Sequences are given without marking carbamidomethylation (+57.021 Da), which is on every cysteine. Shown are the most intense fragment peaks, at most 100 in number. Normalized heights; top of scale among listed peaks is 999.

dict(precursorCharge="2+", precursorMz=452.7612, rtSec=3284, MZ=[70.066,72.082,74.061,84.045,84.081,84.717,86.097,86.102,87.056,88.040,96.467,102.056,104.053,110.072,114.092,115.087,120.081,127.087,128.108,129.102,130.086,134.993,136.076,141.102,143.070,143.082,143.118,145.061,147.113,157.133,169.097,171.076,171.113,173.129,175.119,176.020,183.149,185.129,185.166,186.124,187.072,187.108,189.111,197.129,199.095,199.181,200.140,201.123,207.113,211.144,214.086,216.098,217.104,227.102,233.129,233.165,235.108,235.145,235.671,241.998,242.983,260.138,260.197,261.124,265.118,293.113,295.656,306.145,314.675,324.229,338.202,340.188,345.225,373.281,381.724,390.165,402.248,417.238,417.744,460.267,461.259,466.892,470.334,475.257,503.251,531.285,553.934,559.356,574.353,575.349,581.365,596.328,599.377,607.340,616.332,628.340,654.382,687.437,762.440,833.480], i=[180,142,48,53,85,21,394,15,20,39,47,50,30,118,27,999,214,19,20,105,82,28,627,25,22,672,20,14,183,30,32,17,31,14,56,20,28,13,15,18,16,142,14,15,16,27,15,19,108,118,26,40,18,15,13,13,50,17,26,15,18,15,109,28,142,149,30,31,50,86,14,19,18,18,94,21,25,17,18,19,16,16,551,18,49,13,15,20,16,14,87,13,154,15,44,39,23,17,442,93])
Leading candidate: AAYEPLIK, probability 0.99
Mods: none
Precursor mass error: +1.4 ppm
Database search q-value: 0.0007
Observed mass: 903.508 Da
Ion assignments: y1 = 147.113, y2 = 260.197, y3 = 373.281, y4 = 470.334, y4²⁺ = 235.671, y5 = 599.377, y6 = 762.440, y6²⁺ = 381.724, y7 = 833.480, b2 = 143.082, b3 = 306.145, y1-H2O = 129.102, y1-NH3 = 130.086, y5-H2O = 581.365, a2 = 115.087, int(PL-CO) = 183.149, int(AY-CO) = 207.113, int(PL) = 211.144, int(EP) = 227.102, int(AY) = 235.108, int(YE-CO) = 265.118, int(YE) = 293.113, int(PLI) = 324.229, int(EPL) = 340.188, int(YEP) = 390.165, int(YEPL) = 503.251, imm(P) = 70.066, imm(E-H2O) = 84.045, imm(K-NH3) = 84.081, imm(L/I) = 86.097, imm(E) = 102.056, imm(Y) = 136.076

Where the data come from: Species in the dataset: Caenorhabditis briggsae and Pristionchus pacificus. Recorded for this sample: material: whole animals (gravid adults); genotype: wild type; treatment: IgG control (rabbit IgG); time: adult; extract: immunoprecipitation. Digestion: trypsin. Peptides were fragmented with HCD and the spectra were recorded on Q Exactive Plus.